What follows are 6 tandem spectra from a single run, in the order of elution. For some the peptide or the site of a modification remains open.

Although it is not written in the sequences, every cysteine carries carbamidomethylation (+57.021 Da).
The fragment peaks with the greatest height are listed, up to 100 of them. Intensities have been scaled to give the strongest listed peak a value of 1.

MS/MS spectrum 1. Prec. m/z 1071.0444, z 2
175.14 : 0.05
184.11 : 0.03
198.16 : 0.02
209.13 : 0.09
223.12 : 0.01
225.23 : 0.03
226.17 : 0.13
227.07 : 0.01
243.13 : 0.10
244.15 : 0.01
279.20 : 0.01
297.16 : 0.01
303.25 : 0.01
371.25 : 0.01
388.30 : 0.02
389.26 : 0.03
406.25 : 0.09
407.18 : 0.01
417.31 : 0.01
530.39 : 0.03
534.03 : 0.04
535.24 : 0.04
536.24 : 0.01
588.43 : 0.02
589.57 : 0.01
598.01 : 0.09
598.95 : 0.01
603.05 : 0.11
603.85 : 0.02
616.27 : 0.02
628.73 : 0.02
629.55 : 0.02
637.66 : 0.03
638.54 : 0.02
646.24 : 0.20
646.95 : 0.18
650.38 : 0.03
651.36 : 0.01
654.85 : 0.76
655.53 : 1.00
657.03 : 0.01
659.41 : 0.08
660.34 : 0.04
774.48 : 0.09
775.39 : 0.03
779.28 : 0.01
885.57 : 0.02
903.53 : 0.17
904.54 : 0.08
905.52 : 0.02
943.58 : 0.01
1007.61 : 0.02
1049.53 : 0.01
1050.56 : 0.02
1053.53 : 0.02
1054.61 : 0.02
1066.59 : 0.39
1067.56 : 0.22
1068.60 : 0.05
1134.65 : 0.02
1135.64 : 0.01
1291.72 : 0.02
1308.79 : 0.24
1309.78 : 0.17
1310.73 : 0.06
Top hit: unassigned

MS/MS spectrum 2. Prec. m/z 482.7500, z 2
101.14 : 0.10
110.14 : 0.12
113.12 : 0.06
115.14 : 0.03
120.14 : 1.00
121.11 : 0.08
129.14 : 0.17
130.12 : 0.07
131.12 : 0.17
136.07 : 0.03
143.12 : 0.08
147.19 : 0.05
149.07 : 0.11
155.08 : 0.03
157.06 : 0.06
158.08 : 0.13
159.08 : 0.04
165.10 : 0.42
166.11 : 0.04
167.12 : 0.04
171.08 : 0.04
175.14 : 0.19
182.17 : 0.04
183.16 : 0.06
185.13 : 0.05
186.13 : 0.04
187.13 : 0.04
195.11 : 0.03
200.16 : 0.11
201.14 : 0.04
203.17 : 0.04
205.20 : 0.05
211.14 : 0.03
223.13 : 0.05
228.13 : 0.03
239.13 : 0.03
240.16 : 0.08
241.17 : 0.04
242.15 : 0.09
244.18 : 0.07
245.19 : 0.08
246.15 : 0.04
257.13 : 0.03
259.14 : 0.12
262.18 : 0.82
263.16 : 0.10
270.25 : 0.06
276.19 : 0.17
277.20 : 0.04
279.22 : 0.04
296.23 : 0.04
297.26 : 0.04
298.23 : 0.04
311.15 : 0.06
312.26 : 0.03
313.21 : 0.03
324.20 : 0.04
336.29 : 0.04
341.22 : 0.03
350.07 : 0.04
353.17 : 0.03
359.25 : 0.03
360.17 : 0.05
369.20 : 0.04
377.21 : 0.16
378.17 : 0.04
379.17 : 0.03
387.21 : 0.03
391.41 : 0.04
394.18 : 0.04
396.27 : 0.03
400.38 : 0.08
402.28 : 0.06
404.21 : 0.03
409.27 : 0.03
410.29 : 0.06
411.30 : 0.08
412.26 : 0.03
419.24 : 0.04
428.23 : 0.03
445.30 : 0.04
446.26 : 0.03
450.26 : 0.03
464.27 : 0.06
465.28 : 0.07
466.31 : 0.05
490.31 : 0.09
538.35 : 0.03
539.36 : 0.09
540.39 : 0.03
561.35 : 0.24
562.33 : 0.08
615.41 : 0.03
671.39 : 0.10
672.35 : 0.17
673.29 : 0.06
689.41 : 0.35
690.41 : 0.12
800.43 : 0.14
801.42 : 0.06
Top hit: unassigned

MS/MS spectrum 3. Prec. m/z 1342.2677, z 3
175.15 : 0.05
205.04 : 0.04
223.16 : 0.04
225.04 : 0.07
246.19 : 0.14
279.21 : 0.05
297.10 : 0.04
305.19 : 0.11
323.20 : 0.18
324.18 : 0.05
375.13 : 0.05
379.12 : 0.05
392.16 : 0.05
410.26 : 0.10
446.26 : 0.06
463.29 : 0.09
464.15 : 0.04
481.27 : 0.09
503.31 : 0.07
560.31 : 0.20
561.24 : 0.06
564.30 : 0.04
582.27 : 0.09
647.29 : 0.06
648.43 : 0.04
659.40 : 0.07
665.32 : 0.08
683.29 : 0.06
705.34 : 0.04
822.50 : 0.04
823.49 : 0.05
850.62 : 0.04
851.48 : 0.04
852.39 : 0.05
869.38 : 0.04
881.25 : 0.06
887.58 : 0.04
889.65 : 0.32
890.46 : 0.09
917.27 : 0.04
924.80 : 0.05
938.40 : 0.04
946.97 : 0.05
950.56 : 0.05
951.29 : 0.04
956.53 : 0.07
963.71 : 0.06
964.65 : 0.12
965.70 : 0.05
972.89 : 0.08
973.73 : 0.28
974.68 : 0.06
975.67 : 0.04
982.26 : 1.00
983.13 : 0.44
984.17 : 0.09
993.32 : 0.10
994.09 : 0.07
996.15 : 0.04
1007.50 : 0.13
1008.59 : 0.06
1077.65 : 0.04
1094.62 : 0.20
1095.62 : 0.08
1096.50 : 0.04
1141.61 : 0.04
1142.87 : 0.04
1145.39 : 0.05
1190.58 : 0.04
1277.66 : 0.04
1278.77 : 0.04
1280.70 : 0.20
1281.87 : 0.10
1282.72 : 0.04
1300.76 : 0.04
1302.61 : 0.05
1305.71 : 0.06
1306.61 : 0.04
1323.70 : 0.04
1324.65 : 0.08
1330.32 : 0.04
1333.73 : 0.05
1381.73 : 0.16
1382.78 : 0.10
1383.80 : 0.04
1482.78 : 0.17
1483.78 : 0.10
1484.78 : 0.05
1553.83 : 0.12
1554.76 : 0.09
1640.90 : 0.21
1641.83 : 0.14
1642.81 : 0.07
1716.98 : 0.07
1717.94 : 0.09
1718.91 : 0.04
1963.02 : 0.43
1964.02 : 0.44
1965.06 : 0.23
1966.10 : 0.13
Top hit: unassigned

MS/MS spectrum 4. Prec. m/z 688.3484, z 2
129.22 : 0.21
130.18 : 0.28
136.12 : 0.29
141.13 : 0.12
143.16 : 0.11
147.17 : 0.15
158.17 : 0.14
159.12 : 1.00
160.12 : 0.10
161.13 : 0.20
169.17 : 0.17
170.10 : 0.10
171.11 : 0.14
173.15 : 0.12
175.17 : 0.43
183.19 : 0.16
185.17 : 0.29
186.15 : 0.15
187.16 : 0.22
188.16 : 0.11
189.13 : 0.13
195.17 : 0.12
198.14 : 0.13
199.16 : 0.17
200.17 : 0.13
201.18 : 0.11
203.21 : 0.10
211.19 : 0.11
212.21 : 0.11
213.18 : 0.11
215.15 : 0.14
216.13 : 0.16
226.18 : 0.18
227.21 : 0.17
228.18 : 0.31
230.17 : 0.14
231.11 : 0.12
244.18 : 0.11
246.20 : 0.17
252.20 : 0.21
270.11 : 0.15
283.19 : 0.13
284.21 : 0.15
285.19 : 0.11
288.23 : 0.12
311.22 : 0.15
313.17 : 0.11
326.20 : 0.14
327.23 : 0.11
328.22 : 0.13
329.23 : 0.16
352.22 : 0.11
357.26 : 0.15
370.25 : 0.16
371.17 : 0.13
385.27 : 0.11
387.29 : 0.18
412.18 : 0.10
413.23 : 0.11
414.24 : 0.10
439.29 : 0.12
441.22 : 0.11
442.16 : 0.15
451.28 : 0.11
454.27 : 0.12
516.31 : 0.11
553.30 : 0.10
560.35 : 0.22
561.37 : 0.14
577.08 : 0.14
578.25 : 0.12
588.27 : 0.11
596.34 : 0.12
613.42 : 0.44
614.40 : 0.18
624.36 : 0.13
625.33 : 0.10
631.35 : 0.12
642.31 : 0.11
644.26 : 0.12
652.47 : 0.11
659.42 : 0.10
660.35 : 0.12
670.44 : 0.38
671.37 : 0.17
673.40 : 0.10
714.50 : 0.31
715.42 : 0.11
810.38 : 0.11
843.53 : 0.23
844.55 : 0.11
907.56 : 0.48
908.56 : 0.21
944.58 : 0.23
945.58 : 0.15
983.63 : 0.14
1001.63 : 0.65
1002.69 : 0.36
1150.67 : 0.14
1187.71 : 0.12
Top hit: TSWGTETPEVLR
Probability: 0.99
Next best: none in contention
Identified fragments:
  159.12 W immonium
  1001.63 y9
  613.42 y5
  175.17 y1
  1002.69 y9 iso1
  714.50 y6
  944.58 y8
  843.53 y7
  161.13 a2
  614.40 y5 iso1
  387.29 y3
  945.58 y8 iso1
  357.26 b3-H2O
  983.63 y9-H2O
  158.17 y1-NH3
  171.11 b2-H2O
  189.13 b2
  1187.71 y10
  288.23 y2
  715.42 y6 iso1
  516.31 y4
  844.55 y7 iso1

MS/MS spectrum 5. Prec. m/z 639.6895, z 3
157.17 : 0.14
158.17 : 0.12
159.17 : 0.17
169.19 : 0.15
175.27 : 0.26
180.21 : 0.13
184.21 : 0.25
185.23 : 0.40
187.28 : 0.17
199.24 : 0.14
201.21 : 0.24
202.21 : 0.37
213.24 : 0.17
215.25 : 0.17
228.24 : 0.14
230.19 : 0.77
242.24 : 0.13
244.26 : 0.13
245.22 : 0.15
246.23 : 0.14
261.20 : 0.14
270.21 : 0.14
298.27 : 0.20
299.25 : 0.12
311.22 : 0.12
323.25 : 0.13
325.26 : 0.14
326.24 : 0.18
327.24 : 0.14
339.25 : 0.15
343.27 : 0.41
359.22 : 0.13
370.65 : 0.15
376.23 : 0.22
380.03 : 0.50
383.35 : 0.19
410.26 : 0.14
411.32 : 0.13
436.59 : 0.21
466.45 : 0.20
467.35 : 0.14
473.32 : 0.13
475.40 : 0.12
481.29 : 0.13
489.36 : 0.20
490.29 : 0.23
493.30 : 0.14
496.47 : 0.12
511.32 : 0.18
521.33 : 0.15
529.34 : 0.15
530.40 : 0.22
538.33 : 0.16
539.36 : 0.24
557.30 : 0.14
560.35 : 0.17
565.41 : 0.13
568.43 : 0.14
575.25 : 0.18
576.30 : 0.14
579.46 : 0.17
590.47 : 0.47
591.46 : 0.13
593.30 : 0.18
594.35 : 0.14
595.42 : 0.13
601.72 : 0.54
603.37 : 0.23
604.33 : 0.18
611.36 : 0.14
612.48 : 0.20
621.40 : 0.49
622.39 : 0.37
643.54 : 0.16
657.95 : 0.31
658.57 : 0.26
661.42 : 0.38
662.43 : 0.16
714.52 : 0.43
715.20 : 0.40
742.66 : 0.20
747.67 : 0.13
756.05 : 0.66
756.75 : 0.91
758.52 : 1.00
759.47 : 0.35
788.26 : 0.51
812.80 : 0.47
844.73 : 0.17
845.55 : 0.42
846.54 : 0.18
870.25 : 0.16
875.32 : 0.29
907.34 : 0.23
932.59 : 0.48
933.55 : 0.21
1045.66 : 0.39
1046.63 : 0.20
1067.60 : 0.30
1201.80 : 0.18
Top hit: RWFLLSVLPRQWCR
Probability: 0.50
Next best: none in contention
Identified fragments:
  601.72 y9++
  788.26 y12++
  714.52 y11++
  343.27 b2
  657.95 y10++
  175.27 y1
  603.37 b4
  490.29 b3
  1201.80 y9
  159.17 W immonium
  521.33 y3
  325.26 b2-H2O or y4++

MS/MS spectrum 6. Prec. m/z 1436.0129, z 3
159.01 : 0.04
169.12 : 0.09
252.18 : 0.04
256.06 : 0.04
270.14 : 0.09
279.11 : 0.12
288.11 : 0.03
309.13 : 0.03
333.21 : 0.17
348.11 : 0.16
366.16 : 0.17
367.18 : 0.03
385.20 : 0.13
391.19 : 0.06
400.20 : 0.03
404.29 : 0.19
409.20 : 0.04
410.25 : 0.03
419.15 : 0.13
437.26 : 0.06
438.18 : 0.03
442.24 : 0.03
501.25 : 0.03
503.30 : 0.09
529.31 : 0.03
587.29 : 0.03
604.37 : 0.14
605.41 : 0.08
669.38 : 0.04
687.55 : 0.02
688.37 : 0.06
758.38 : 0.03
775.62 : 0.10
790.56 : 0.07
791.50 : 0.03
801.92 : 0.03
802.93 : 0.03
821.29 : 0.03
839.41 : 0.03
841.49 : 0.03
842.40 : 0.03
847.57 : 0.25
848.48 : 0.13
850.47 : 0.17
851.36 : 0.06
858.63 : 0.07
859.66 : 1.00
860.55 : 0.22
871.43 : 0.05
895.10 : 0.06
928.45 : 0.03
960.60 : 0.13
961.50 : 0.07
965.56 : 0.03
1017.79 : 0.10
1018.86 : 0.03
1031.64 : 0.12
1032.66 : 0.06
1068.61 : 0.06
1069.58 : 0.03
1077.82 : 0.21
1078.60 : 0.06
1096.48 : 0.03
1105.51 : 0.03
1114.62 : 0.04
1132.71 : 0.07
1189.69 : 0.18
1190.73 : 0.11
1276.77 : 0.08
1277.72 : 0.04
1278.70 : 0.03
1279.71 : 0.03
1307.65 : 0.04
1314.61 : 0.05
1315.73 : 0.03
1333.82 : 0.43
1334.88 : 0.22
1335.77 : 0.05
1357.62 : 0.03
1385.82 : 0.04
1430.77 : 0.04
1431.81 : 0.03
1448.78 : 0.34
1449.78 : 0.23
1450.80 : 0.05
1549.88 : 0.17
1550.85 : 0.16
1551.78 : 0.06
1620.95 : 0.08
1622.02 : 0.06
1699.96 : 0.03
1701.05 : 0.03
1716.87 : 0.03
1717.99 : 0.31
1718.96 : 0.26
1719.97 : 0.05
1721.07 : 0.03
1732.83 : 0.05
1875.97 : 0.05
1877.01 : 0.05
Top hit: not identified

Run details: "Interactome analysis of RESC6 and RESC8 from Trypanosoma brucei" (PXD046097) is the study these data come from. Origin (species): Trypanosoma brucei. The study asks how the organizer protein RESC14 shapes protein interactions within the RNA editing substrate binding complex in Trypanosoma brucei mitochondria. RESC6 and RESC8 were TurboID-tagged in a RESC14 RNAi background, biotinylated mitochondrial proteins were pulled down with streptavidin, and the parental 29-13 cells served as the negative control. Sample details: strain: procyclic form 29-13; material: mitochondrial extract; extract: streptavidin pulldown of biotinylated proteins; genotype: RESC6-TurboID, RESC14 RNAi. Proteolysis was carried out with trypsin. Mass spectrometer Orbitrap Fusion Lumos, fragmentation HCD. Fragment masses are of low resolution, good to about 0.5 m/z.